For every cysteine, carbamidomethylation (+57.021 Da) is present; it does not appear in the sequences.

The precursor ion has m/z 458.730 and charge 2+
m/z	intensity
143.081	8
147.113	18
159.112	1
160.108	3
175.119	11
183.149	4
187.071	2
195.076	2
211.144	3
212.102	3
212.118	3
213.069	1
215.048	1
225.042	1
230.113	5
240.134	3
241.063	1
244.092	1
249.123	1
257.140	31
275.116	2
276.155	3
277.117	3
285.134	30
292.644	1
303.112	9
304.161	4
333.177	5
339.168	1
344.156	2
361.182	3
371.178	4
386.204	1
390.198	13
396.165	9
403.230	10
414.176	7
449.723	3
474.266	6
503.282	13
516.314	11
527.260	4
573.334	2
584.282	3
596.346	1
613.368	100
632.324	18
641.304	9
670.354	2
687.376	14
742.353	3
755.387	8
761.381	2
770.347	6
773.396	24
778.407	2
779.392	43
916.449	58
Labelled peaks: 147.113 y1 +K | 276.155 y2 +Q[Deamidated] | 333.177 y3 +G | 390.198 y4 +G | 503.282 y5 +L | 632.324 y6 +E | 779.392 y7 +F | 285.134 b2 +HF | 414.176 b3 +E | 527.260 b4 +L | 584.282 b5 +G | 292.644 b5^2+ | 641.304 b6 +G | 770.347 b7 +Q[Deamidated] | 761.381 y7-H2O | 396.165 b3-H2O | 257.140 a2 | 742.353 a7 | 449.723 p-H2O^2+ | 916.449 p | 187.071 int(GQ[Deamidated]) | 244.092 int(GGQ[Deamidated]) | 249.123 int(FE-CO) | 277.117 int(FE)
Shortlist:
1. HFELGGQ[Deamidated]K | 99%
Chemical formula: C41H61N11O13
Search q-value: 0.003
Protein match: Large ribosomal subunit protein eL42 (rpl-36A, P48166)
Protein positions: 89-96
Species: Caenorhabditis elegans

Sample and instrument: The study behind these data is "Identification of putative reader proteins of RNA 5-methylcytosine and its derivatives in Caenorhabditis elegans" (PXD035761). The material is from Caenorhabditis elegans. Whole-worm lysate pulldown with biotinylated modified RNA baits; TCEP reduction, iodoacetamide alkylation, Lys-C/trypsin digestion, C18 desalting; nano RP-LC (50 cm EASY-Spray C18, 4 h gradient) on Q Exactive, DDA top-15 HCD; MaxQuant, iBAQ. Experimental condition: material: whole worm lysate, RNA bait pulldown; time: gravid adult; medium: NGM plates with E. coli HB101. Peptides were generated by digestion with trypsin. For these measurements the instrument was Q Exactive. Fragment m/z values are singly charged equivalents where a charge could be assigned, and as recorded otherwise.